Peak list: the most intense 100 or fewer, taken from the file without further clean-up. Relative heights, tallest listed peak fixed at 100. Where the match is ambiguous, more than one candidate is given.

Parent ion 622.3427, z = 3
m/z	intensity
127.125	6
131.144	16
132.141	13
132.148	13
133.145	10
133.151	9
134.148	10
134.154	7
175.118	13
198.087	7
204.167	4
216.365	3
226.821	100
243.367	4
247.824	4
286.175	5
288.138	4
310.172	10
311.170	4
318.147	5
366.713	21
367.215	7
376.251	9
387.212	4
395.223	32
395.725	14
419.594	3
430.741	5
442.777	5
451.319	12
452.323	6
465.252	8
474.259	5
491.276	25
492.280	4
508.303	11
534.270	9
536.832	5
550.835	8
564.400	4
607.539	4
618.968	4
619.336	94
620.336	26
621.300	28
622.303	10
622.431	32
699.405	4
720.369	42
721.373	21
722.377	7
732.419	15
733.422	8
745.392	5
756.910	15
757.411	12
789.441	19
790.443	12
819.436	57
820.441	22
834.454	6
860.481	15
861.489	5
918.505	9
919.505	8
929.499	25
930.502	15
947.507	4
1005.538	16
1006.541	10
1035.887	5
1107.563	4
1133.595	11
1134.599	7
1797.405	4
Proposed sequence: (tmtpro)-ADQLGASVVVSMVER (near certain, 99%)
Elemental formula: C73[13C]7H138N20[15N]2O26S; Monoisotopic mass: 1864.0049 Da; Intensity explained: 59%; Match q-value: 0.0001; Residues whose order the peaks leave open: V10-S11, M12-E14
Peak identities: [(619.336, "b3"), (819.436, "y7"), (720.369, "y6"), (620.336, "b3 M+1"), (491.276, "b2"), (929.499, "b7-H2O"), (820.441, "y7 M+1"), (721.373, "y6 M+1"), (789.441, "b5"), (1005.538, "y9"), (131.144, "reporter ion"), (860.481, "b6"), (930.502, "b7-H2O M+1"), (732.419, "b4"), (132.148, "reporter ion"), (175.118, "y1"), (132.141, "reporter ion"), (790.443, "b5 M+1"), (1133.595, "y11"), (133.145, "reporter ion"), (1006.541, "y9 M+1"), (134.148, "reporter ion"), (534.270, "y4"), (133.151, "reporter ion"), (376.251, "b1"), (918.505, "y8"), (733.422, "b4 M+1"), (919.505, "y8 M+1"), (134.154, "reporter ion"), (722.377, "y6 M+2"), (1134.599, "y11 M+1"), (127.125, "reporter ion"), (745.392, "y14++"), (318.147, "int VSM"), (286.175, "int SVV"), (861.489, "b6 M+1"), (492.280, "b2 M+1"), (947.507, "b7")]

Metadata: Proteolysis was carried out with trypsin. Acquisition was done on Orbitrap Fusion Lumos.